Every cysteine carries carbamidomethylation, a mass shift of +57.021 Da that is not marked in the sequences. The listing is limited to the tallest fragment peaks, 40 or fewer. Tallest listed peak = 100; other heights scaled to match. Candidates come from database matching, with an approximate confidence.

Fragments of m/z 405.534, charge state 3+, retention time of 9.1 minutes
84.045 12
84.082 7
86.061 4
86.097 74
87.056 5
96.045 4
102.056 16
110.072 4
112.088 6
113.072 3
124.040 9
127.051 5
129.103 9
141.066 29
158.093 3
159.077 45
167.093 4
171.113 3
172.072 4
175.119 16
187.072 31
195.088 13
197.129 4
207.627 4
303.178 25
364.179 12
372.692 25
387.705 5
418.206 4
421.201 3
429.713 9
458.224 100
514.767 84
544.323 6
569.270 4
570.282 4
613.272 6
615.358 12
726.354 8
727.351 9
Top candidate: GEIGNP(ox)GRDGAR
Reliability: more likely than not, 70%
Lower-ranked matches: anything else [less likely, 30%]
Peak annotations: y1 +R 175.12, y3 +GA 303.18, y4 +D 418.21, y7^2 +P(ox)GR 372.69, y8^2 +N 429.71, y9^2 +G 458.22, y10^2 +I 514.77, b2 +GE 187.07, y1-17 158.09, y7-17 727.35, y7-17^2 364.18, y8-17^2 421.20, y11-18^2 570.28, a2 159.08, internal IG 171.11, internal GN 172.07, imm(E-18) 84.05, imm(L/I) 86.10, imm(N) 87.06, imm(E) 102.06, imm(R-17) 112.09

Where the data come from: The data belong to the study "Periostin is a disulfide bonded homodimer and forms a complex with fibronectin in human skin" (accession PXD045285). Sample origin: Homo sapiens. Conditions of this sample: material: skin; fraction: lower gel band. Enzymatic digestion was performed using trypsin. Measured on Orbitrap Eclipse (HCD).